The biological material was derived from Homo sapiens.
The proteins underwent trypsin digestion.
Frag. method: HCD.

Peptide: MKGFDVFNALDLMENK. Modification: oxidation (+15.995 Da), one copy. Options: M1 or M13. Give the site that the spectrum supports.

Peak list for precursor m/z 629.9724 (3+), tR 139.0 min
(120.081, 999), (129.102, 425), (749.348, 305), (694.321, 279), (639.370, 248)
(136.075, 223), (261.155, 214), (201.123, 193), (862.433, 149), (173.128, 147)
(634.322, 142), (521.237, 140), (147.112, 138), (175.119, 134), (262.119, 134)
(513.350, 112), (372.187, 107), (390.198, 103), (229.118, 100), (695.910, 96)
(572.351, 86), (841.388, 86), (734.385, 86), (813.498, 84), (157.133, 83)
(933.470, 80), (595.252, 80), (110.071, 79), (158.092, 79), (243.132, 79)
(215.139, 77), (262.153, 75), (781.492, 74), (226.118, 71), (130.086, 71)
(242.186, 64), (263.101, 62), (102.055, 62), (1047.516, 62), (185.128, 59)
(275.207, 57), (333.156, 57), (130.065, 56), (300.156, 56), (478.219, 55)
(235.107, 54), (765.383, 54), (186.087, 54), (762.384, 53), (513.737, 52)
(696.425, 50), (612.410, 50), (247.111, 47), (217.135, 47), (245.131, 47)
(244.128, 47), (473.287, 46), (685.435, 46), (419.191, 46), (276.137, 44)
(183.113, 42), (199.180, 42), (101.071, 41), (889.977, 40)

b6 at 694.321, y6 at 749.348 and y7 at 862.433 can be explained by M1 but not by M13. So it is M1: M[Oxidation]KGFDVFNALDLMENK.

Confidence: 0.99
Peak labels: 102.055: immonium E; 120.081: immonium F; 129.102: y1-H2O; 130.086: y1-NH3; 147.112: y1; 157.133: internal AL-CO; 158.092: internal NA-CO; 185.128: internal AL; 186.087: internal NA; 201.123: internal LD-CO; 217.135: internal LM-CO; 229.118: internal LD; 235.107: internal FD-CO; 244.128: y2-NH3; 245.131: internal LM; 261.155: y2; 262.119: internal FN; 263.101: internal FD; 276.137: b2; 300.156: internal ALD; 333.156: b3; 372.187: y3-H2O; 390.198: y3; 419.191: internal GFDV; 478.219: b8^2; 513.737: b9^2; 521.237: y4; 595.252: b5; 634.322: y5; 694.321: b6; 749.348: y6; 841.388: b7; 862.433: y7; 933.470: y8; 1047.516: y9